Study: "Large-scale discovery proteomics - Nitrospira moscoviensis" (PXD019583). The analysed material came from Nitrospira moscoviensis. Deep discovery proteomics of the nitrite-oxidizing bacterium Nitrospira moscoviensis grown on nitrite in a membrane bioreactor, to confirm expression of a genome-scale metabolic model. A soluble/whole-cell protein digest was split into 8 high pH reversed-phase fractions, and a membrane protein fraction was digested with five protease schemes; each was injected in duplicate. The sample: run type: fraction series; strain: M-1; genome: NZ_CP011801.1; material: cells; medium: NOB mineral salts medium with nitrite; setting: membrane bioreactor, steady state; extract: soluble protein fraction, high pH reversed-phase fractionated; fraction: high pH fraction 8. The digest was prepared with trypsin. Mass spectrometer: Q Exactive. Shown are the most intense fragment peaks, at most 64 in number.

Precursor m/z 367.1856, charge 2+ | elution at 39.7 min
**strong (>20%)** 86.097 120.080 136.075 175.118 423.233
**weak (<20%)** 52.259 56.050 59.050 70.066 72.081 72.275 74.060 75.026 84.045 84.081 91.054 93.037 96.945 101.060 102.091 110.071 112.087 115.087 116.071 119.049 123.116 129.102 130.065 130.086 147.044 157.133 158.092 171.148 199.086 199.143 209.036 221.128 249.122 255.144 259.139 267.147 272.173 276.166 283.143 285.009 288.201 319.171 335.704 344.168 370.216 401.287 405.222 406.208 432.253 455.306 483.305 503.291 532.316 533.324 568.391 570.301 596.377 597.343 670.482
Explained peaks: L/I immonium = 86.10, R-NH3 immonium = 112.09, y1-NH3+ = 158.09, y1+ = 175.12, y3+ = 319.17, y4+ = 432.25
Potential peptides: {"[Acetyl]-MAGLSGR": 0.90}
Elemental formula: C29H52N10O10S; Monoisotopic mass: 732.3589 Da; Share of listed intensity explained: 17%; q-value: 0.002; Taxon: Nitrospira moscoviensis; Order taken from the database: M1-G3, S5-G6